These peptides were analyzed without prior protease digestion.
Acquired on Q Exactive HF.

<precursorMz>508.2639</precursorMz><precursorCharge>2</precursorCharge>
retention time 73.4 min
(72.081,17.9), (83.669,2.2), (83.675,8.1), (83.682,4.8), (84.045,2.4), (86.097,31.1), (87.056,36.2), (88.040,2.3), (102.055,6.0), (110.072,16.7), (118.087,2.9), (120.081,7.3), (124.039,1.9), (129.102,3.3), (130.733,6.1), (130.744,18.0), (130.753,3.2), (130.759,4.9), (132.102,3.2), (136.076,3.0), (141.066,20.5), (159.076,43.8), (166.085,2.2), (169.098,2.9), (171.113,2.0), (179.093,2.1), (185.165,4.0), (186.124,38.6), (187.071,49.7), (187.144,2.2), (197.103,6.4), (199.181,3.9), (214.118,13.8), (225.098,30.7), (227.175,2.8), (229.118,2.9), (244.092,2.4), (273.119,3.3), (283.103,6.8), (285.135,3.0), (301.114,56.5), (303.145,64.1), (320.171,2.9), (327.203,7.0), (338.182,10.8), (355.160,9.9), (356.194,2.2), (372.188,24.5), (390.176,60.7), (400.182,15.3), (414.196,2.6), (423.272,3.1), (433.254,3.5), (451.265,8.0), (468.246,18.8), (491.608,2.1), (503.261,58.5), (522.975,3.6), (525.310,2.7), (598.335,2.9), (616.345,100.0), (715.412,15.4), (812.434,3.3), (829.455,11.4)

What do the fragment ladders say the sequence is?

The precursor ion (m/z 508.2639, charge 2+) has a neutral mass of 1014.513 Da.

y series, reading in from the C-terminus, initial value water plus a proton (19.018):
y1 166.085: +147.067 = F
y2 303.145: +137.060 = H
y3 390.176: +87.031 = S
y4 503.261: +113.085 = L/I
y5 616.345: +113.084 = L/I
y6 715.412: +99.067 = V
y7 829.455: +114.043 = N
Step from the last y ion to MH+: 186.07 = possibly W, or A + D, or E + G (order not shown)

The b ions, taken from the N-terminus, build up from a proton (1.007):
b? 187.071: +186.064 = possibly W, or A + D, or E + G (order not shown)
b? 301.114: +114.043 = N
b? 400.182: +99.068 = V

Putting the steps together: [186.064]NVLLSHF. This is not a full sequence. Mass does not tell L from I, so L stands for either.

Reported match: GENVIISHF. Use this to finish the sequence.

Gap 186.064 -> GE (186.064)
Total: 1014.513 Da calculated, 1014.513 Da from the precursor.

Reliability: confident, 99%
Assigned peaks:
mz,ion
166.085,y1 +F
303.145,y2 +H
390.176,y3 +S
503.261,y4 +I
616.345,y5 +I
715.412,y6 +V
829.455,y7 +N
187.071,b2 +GE
301.114,b3 +N
400.182,b4 +V
285.135,y2-H2O
598.335,y5-H2O
812.434,y7-NH3
283.103,b3-H2O
159.076,a2
273.119,a3
372.188,a4
186.124,NV-CO internal
197.103,SH-CO internal
199.181,II-CO internal
214.118,NV internal
225.098,SH internal
227.175,II internal
244.092,EN internal
320.171,ISH-H2O internal
327.203,NVI internal
338.182,ISH internal
451.265,IISH internal
72.081,imm. V
84.045,imm. E-H2O
86.097,imm. L/I
87.056,imm. N
102.055,imm. E
110.072,imm. H
120.081,imm. F